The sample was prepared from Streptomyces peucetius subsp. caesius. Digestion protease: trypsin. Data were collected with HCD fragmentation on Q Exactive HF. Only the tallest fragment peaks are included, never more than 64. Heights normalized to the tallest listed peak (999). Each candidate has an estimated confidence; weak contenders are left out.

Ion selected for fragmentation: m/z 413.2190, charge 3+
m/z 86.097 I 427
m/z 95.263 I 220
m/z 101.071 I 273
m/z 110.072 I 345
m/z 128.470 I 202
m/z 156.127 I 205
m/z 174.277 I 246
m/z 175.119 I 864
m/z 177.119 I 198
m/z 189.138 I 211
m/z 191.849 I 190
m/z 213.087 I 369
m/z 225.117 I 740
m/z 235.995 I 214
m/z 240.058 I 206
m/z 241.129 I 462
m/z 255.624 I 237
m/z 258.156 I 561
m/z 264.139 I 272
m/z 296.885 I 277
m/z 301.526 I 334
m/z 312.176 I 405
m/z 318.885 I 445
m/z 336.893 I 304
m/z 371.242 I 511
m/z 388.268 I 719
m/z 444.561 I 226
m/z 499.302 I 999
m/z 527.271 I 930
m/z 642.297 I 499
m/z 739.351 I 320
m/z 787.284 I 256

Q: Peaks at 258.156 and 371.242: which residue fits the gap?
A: Gap 113.086: leucine or isoleucine (L/I), residue mass 113.084.

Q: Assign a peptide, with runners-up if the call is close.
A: TRLQPDTNHR
Conf.: 0.99

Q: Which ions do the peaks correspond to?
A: 86.097 (Imm-L/I); 101.071 (Imm-Q); 110.072 (Imm-H); 175.119 (y_1); 177.119 (b_3-H2O^2); 213.087 (int PD); 241.129 (b_2-NH3); 255.624 (y_4-NH3^2); 258.156 (b_2); 264.139 (y_4^2); 312.176 (y_2); 371.242 (b_3); 499.302 (b_4); 527.271 (y_4); 642.297 (y_5); 739.351 (y_6)

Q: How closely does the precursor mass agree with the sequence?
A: Calculated m/z: 413.2181; error: +2.3 ppm.